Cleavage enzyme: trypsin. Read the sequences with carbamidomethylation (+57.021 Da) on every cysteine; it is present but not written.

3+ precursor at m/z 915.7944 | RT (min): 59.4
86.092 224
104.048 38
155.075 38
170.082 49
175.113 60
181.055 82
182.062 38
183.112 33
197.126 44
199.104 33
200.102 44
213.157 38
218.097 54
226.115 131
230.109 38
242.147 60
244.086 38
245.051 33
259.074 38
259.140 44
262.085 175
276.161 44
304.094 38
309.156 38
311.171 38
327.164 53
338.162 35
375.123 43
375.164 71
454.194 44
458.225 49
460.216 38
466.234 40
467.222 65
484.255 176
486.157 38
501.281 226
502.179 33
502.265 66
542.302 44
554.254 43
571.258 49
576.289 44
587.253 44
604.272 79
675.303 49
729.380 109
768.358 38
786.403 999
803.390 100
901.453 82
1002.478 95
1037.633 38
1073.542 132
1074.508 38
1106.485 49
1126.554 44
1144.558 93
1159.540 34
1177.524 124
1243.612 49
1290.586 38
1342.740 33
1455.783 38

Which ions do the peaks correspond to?
175.113  y1
276.161  y2
501.281  y4
729.380  y6
786.403  y7
901.453  y8
1002.478  y9
1073.542  y10
1144.558  y11
1243.612  y12
1342.740  y13
1455.783  y14
262.085  b2
375.164  b3
604.272  b6
675.303  b7
803.390  b8
1106.485  b11
1177.524  b12
1290.586  b13
259.140  y2-NH3
484.255  y4-NH3
242.147  y4-H2O^2+
768.358  y7-H2O
1126.554  y11-H2O
244.086  b2-H2O
245.051  b2-NH3
311.171  b3-CH4SO
458.225  b4-H2O
587.253  b6-NH3
1159.540  b12-H2O
576.289  a6
200.102  internal AQ
304.094  internal MDG
309.156  internal PQT-H2O
327.164  internal PQT

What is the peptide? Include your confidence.
NM[Oxidation]ITGAAQMDGAILVVAATDGPMPQTR
How sure: high

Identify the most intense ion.
m/z 786.403 is assigned as y7, that is, the last 7 residues (GPMPQTR), charge 1+.

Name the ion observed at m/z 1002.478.
The ion y9 accounts for m/z 1002.478: the last 9 residues (TDGPMPQTR), charge 1+.

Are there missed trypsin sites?
It has none.